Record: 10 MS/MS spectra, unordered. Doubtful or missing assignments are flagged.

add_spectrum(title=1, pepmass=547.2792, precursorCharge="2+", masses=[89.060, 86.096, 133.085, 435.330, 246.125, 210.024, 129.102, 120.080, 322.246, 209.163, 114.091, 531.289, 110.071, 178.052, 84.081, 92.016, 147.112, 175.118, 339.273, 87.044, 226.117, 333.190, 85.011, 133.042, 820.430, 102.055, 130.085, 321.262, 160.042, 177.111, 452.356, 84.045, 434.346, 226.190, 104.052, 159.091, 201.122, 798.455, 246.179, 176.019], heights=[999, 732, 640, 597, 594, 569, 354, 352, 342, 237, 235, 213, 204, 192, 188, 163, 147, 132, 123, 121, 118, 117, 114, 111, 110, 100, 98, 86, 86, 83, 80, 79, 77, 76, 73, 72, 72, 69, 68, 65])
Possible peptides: {"C[+57.0215]IAFAPTWK": "low"}
Fragment ions: Imm-L/I (86.096), a2 (246.125), y1-H2O (129.102), Imm-F (120.080), y4 (531.289), Imm-K-NH3 (84.081), y1 (147.112), y2 (333.190), a1 (133.042), y7 (820.430), y1-NH3 (130.085), Imm-W (159.091)

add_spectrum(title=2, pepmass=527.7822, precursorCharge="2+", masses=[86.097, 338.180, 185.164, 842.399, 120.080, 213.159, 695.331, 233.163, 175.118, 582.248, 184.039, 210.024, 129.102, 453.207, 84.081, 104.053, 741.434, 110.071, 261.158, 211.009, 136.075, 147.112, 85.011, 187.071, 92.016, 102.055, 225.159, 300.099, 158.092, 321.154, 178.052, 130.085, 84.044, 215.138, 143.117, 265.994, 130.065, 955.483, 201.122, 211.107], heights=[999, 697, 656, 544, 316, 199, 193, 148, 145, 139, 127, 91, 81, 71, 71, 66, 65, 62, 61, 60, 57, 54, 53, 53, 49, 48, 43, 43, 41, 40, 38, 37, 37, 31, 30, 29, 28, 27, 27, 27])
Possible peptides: {"VIFLEN[+0.9840]YR": "high"}
Calculated monoisotopic mass: 1053.5495 Da
Fragment ions: Imm-L/I (86.097), y2 (338.180), a2 (185.164), y6 (842.399), Imm-F (120.080), b2 (213.159), y5 (695.331), int IF-CO (233.163), y1 (175.118), y4 (582.248), y3 (453.207), int IF (261.158), Imm-Y (136.075), Imm-E (102.055), y1-NH3 (158.092), y2-NH3 (321.154), Imm-E-H2O (84.044), y7 (955.483)

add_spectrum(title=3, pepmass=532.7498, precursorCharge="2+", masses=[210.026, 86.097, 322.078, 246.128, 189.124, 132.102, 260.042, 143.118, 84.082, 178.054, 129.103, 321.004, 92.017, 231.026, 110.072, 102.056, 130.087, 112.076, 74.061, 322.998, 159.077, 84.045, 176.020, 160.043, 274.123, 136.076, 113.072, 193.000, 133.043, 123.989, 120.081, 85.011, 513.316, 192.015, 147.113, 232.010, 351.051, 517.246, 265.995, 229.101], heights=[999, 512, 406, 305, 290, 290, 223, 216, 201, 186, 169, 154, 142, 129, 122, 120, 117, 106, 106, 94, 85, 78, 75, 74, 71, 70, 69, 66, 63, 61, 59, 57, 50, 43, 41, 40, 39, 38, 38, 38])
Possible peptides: {"C[+57.0215]IKDEETGL": "low"}
Fragment ions: Imm-L/I (86.097), a2 (246.128), y2 (189.124), y1 (132.102), Imm-K-NH3 (84.082), Imm-E (102.056), Imm-T (74.061), Imm-E-H2O (84.045), b2 (274.123), a1 (133.043), b4 (517.246)

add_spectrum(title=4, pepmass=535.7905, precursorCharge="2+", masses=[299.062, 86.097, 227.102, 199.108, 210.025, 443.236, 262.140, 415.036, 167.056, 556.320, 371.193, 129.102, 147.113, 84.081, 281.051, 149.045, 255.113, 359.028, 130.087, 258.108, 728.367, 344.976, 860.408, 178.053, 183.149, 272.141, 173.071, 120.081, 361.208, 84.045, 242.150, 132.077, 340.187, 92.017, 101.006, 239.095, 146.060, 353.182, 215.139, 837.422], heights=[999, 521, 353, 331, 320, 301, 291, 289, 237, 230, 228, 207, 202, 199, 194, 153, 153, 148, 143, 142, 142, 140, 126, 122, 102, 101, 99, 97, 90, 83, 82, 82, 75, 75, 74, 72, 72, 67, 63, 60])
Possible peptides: {"PEIQEIVDK": "high"}
Calculated monoisotopic mass: 1069.5655 Da
Fragment ions: Imm-L/I (86.097), b2 (227.102), a2 (199.108), y2 (262.140), int EIQ (371.193), y1-H2O (129.102), y1 (147.113), Imm-K-NH3 (84.081), y1-NH3 (130.087), y3 (361.208), Imm-E-H2O (84.045), b3 (340.187), int EIQ-H2O (353.182)

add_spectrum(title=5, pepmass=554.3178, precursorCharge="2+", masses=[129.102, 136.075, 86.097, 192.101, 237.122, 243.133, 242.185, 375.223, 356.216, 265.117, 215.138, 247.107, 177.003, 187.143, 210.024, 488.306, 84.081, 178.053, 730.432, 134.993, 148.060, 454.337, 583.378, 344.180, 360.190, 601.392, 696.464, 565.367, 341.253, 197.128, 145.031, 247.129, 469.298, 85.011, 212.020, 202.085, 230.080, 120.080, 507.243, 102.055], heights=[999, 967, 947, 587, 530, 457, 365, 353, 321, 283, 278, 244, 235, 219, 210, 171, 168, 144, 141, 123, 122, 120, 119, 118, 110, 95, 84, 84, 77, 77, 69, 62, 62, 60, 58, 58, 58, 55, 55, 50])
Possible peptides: {"YTIEILKVE": "high"}
Calculated monoisotopic mass: 1106.6223 Da
Fragment ions: Imm-Y (136.075), Imm-L/I (86.097), a2 (237.122), int IE (243.133), int LK (242.185), y3 (375.223), int IEI (356.216), b2 (265.117), int TI (215.138), b2-H2O (247.107), int TI-CO (187.143), y4 (488.306), Imm-K-NH3 (84.081), y6 (730.432), y1 (148.060), int ILKV (454.337), y5-H2O (583.378), int TIE (344.180), b3-H2O (360.190), y5 (601.392), int LKV (341.253), int TI-H2O (197.128), y2 (247.129), int IEIL (469.298), b4 (507.243), Imm-E (102.055)

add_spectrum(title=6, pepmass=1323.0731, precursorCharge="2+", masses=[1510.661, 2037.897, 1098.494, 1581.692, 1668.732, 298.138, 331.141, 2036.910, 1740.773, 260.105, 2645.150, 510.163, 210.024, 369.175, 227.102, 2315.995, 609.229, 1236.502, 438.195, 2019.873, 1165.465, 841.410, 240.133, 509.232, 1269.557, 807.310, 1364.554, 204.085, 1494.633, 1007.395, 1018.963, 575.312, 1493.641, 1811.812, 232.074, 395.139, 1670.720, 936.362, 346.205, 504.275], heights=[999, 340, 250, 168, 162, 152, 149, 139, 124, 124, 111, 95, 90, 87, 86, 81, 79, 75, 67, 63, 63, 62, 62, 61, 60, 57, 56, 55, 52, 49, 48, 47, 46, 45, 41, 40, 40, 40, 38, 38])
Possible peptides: {"VC[+57.0215]AYDPEAASAPGSGNPC[+57.0215]HEASAAQK": "fairly high"}
Calculated monoisotopic mass: 2644.1282 Da
Fragment ions: y15 (1510.661), y10 (1098.494), y16 (1581.692), y17 (1668.732), int PEA (298.138), b3 (331.141), y21 (2036.910), b2 (260.105), int C[+57.0215]AYD (510.163), int PEAA (369.175), int PE (227.102), b5 (609.229), y21-NH3 (2019.873), y8 (841.410), y12 (1269.557), y15-NH3 isotope (1494.633), y6 (575.312), y15-NH3 (1493.641), int C[+57.0215]A (232.074), int C[+57.0215]AY (395.139), y3 (346.205), y5 (504.275)

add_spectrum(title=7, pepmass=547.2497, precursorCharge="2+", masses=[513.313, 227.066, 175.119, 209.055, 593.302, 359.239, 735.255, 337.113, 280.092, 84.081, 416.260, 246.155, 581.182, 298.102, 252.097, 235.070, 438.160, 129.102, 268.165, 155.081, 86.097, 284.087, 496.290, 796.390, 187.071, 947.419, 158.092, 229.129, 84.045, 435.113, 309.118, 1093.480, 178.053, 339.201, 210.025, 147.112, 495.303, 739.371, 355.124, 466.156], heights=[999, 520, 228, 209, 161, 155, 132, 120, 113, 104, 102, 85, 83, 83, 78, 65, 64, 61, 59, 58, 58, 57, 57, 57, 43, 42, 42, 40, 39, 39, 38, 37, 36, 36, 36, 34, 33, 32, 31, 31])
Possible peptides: {"EN[-17.0265]GAQSSYVR": "low"}
Fragment ions: b2 (227.066), y1 (175.119), b2-H2O (209.055), y5-H2O (593.302), b4-H2O (337.113), b3 (284.087), y9-NH3 (947.419), y1-NH3 (158.092), Imm-E-H2O (84.045), y6 (739.371), b4 (355.124), b5-NH3 (466.156)

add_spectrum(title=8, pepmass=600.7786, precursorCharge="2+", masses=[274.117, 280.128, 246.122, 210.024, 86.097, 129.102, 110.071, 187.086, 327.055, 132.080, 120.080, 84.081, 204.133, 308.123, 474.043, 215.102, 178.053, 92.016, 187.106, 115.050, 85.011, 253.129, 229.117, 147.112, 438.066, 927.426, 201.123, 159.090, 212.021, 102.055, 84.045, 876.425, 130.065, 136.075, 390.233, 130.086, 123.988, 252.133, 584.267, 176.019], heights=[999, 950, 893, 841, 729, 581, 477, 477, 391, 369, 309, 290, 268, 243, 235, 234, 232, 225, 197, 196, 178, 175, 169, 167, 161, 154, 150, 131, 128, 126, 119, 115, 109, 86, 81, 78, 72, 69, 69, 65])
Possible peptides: not identified

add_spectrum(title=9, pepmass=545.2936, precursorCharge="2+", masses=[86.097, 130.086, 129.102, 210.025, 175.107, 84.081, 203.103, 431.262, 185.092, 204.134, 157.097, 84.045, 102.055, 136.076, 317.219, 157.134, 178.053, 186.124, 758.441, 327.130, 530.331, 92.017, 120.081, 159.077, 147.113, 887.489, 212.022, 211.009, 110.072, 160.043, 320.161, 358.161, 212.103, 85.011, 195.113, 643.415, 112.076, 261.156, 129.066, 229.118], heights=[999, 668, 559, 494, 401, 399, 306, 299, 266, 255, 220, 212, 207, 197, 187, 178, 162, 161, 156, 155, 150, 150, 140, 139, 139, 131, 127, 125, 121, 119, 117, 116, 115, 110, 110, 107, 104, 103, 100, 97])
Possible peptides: {"TTEDLVNLGK": "high"}
Calculated monoisotopic mass: 1088.5714 Da
Fragment ions: Imm-L/I (86.097), y1-NH3 (130.086), y1-H2O (129.102), a2 (175.107), Imm-K-NH3 (84.081), b2 (203.103), y4 (431.262), b2-H2O (185.092), y2 (204.134), Imm-E-H2O (84.045), Imm-E (102.055), y3 (317.219), y2-H2O (186.124), y7 (758.441), y5 (530.331), y1 (147.113), y8 (887.489), int EDL (358.161), y6 (643.415), int DL (229.118)

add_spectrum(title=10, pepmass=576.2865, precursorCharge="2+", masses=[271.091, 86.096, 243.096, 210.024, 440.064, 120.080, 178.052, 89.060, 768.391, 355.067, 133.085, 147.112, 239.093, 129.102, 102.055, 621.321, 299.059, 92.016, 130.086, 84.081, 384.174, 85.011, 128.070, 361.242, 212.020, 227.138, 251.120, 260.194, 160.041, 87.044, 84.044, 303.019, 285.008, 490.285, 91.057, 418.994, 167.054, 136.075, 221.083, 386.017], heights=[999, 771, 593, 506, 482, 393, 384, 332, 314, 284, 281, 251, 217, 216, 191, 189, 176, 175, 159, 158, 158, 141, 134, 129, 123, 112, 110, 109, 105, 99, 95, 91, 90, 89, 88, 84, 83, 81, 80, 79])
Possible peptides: {"[+26.0157]-EDIFMETLK": "fairly high"}
Calculated monoisotopic mass: 1150.5580 Da
Fragment ions: b2 (271.091), Imm-L/I (86.096), a2 (243.096), Imm-F (120.080), y6 (768.391), y1 (147.112), y1-H2O (129.102), Imm-E (102.055), y5 (621.321), y1-NH3 (130.086), Imm-K-NH3 (84.081), b3 (384.174), a1 (128.070), y3 (361.242), y2 (260.194), Imm-E-H2O (84.044), y4 (490.285)

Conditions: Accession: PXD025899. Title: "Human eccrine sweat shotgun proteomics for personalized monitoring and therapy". Sample from Homo sapiens. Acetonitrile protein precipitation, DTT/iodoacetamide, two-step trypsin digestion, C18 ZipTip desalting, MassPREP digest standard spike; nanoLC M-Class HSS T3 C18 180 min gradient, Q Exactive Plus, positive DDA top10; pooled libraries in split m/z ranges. Digestion: trypsin. Spectrometer: Q Exactive Plus. Processing: isotope clusters collapsed and converted to charge 1; other peaks left as measured.